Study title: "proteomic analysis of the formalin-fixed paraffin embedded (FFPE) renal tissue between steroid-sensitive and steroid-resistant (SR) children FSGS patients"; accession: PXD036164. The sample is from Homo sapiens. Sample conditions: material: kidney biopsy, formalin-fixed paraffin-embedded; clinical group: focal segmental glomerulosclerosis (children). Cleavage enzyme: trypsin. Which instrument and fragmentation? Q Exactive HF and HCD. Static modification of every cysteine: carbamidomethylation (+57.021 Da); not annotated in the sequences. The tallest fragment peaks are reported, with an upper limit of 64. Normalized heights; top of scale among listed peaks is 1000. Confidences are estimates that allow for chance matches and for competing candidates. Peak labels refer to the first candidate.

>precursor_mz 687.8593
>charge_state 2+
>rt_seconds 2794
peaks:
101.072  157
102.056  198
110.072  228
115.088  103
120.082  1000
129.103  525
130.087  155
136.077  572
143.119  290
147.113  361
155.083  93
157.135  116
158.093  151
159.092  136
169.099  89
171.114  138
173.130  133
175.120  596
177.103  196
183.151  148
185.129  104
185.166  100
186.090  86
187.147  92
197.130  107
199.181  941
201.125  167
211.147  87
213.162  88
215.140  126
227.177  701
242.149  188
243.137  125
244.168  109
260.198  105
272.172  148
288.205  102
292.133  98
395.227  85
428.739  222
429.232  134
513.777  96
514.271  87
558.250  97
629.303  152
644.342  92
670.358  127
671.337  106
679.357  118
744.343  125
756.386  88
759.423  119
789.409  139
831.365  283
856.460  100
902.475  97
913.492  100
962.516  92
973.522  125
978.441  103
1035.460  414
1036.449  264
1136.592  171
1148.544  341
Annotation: 147.113 (y1 +K), 395.227 (y3 +TF), 558.250 (y4 +M[Dioxidation]), 629.303 (y5 +A), 744.343 (y6 +D), 831.365 (y7 +S), 978.441 (y8 +F), 1035.460 (y9 +G), 1148.544 (y10 +L), 227.177 (b2 +LL), 129.103 (y1-H2O), 130.087 (y1-NH3), 199.181 (a2), 679.357 (precursor-NH3^2), 292.133 (GFS internal), 120.082 (immonium F)
Ranking:
1. LLLGFSDAM[Dioxidation]TFK (confidence 45%)
2. ILLGFSDAM[Dioxidation]TFK (confidence 45%)
The sequence fits with Ile and with Leu.